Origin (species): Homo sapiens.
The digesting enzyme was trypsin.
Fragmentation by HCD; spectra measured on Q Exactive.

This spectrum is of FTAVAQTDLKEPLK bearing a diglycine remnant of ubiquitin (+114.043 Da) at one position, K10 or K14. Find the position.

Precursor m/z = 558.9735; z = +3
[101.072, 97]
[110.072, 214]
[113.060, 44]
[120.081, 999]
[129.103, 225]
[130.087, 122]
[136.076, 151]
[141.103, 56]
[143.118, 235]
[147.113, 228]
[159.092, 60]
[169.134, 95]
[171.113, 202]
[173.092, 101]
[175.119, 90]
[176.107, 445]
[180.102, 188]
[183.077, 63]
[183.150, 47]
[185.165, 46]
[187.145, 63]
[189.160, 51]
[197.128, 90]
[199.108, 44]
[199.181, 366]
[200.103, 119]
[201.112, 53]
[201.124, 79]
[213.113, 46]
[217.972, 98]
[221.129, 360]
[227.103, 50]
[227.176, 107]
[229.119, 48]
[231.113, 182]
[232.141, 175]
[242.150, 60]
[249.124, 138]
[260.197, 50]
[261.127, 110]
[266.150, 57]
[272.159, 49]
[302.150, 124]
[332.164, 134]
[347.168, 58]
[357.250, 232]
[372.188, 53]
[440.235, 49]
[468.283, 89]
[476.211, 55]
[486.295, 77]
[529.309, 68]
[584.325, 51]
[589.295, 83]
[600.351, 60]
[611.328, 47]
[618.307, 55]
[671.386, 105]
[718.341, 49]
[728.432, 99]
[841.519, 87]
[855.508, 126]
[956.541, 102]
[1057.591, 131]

It is on K10, making the peptide FTAVAQTDLK[+114.0429]EPLK. Localization to K10 is in line with y1+ at 147.113, y3+ at 357.250 and y4+ at 486.295; localization to K14 is not.

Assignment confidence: 99%
Peak assignments: 147.113 y1+; 260.197 y2+; 357.250 y3+; 486.295 y4+; 728.432 y5+; 841.519 y6+; 956.541 y7+; 1057.591 y8+; 249.124 b2+; 129.103 y1-H2O+; 130.087 y1-NH3+; 468.283 y4-H2O+; 584.325 y9-H2O++; 231.113 b2-H2O+; 302.150 b3-H2O+; 221.129 a2+; 242.150 int AVA; 272.159 int TAV; 101.072 Imm-Q; 120.081 Imm-F